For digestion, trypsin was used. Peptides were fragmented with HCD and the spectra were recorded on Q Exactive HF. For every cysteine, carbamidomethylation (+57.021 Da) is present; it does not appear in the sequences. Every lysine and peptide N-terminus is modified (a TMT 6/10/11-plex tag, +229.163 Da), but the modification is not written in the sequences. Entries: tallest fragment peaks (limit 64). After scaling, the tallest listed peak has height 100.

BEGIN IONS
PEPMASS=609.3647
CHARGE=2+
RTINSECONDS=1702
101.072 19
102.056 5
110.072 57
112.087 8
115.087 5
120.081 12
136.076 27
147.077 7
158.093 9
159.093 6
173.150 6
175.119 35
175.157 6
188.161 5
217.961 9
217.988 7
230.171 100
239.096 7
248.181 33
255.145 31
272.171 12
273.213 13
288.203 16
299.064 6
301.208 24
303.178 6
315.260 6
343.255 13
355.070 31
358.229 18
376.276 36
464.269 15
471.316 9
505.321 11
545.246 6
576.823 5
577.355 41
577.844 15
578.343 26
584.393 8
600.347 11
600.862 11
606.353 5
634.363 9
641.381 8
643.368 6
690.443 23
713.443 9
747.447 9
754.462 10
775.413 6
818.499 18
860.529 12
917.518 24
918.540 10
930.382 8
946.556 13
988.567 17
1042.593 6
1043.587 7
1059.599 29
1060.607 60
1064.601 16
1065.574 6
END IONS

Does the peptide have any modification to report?
None to report.

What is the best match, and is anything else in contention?
AYIIQQPR
Reliability: almost certain, 99%
Other candidates: -

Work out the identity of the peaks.
y1 (175.119) | y2 (272.171) | y5 (641.381) | y6 (754.462) | y7 (917.518) | b1 (301.208) | b2 (464.269) | b3 (577.355) | b4 (690.443) | b5 (818.499) | b6 (946.556) | y1-NH3 (158.093) | y2-NH3 (255.145) | a1 (273.213) | precursor-H2O^2 (600.347) | precursor-NH3^2 (600.862) | imm Q (101.072) | imm R-NH3 (112.087) | imm Y (136.076) | cleaved tag (230.171)